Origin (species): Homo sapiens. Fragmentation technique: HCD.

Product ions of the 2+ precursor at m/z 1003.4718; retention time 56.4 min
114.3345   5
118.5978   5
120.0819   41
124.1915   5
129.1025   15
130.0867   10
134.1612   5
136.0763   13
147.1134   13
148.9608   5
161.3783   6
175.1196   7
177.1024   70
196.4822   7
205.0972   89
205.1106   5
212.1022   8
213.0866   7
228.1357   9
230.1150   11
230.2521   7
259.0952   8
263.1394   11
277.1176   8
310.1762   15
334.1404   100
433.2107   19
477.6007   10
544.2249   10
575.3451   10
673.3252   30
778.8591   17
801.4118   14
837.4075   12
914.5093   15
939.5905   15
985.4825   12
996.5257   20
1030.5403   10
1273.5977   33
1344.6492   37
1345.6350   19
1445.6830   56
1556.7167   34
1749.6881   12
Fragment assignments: 147.1134 -> y1, 310.1762 -> y2, 673.3252 -> y5, 801.4118 -> y6, 914.5093 -> y7, 1273.5977 -> y10, 1344.6492 -> y11, 1445.6830 -> y12, 205.0972 -> b2, 334.1404 -> b3, 433.2107 -> b4, 129.1025 -> y1-H2O, 130.0867 -> y1-NH3, 1556.7167 -> y13-NH3, 778.8591 -> y13-NH3^2, 177.1024 -> a2, 212.1022 -> int. QT-H2O, 228.1357 -> int. VQ, 230.1150 -> int. QT, 277.1176 -> int. FE, 120.0819 -> imm. F, 136.0763 -> imm. Y
Top hit: GFEVQTAEDDLKTDFYK
Chance of being right: 0.99
Elemental formula: C90H132N20O32 | Theoretical neutral mass: 2004.9317 Da | Precursor error: -1.3 ppm | Explained intensity: 76% | Bonds covered: 11 of 16 | Source protein: Complement component C6 (C6, P13671) | Precursor neutral mass: 2004.929 Da